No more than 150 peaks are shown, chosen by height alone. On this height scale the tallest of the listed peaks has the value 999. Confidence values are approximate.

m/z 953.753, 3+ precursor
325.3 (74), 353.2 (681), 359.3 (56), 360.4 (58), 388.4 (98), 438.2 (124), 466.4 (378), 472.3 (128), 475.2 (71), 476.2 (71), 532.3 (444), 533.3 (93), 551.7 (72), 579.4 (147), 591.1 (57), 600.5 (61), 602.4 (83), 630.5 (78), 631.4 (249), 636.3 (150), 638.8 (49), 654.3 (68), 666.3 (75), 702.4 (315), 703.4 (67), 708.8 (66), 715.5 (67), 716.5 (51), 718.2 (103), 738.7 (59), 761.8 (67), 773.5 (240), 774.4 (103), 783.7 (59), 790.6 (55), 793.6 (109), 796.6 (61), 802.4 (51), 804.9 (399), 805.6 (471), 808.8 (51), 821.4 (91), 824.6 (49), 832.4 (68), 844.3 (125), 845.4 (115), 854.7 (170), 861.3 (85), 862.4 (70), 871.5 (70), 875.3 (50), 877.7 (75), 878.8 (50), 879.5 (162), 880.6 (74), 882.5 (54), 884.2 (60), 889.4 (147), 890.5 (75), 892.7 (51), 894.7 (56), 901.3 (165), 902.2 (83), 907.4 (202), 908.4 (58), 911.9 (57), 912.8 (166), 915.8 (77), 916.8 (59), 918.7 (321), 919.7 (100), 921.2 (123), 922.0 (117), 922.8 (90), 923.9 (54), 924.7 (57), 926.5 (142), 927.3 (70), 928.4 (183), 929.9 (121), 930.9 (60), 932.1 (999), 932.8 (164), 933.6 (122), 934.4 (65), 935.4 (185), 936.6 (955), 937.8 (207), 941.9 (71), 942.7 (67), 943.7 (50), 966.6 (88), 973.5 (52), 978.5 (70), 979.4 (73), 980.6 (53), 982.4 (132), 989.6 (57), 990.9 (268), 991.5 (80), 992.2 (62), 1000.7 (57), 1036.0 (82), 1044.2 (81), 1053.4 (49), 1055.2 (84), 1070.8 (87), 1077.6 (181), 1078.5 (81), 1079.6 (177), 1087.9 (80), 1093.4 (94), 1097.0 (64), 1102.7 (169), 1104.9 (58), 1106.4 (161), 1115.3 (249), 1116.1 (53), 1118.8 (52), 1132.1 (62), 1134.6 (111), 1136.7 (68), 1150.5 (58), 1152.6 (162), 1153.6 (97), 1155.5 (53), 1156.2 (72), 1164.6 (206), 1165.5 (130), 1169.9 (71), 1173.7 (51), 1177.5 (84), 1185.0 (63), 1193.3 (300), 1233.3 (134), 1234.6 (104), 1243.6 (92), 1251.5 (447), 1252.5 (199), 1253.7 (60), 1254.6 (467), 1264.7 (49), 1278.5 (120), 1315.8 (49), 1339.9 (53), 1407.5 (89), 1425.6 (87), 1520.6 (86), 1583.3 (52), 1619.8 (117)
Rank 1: LYDEETQSWVSSSAC[Propionamide]GGSGAAAVGDQGR (favoured, 70%)
Fragment annotation: [(360.4, "y3"), (475.2, "y4"), (532.3, "y5"), (631.4, "y6"), (702.4, "y7"), (773.5, "y8"), (844.3, "y9"), (1102.7, "y13"), (638.8, "y14²⁺"), (718.2, "y16²⁺"), (804.9, "y18²⁺"), (854.7, "y19²⁺"), (990.9, "y21²⁺"), (1055.2, "y22²⁺"), (966.6, "b8"), (1152.6, "b9"), (1251.5, "b10"), (1425.6, "b12"), (936.6, "b17²⁺"), (1044.2, "b20²⁺"), (1079.6, "b21²⁺"), (1115.3, "b22²⁺"), (1164.6, "b23²⁺"), (1193.3, "b24²⁺"), (861.3, "b7-H2O"), (1134.6, "b9-H2O"), (879.5, "b15²⁺ or b7"), (1234.6, "y25²⁺ or b10-NH3"), (533.3, "y5 13C"), (703.4, "y7 13C"), (774.4, "y8 13C"), (1153.6, "b9 13C"), (1252.5, "b10 13C")]

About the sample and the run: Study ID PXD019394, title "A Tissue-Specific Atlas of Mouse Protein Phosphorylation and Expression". The sample was obtained from Mus musculus. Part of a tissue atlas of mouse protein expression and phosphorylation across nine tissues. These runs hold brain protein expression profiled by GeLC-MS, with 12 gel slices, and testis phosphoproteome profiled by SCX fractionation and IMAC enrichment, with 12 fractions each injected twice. Sample conditions: run type: fraction series; material: brain; extract: whole proteome, in-gel tryptic digest; fraction: 1. Digestion was done with trypsin. These are CID spectra acquired on LTQ Orbitrap. Fragment m/z values are accurate only to about 0.5.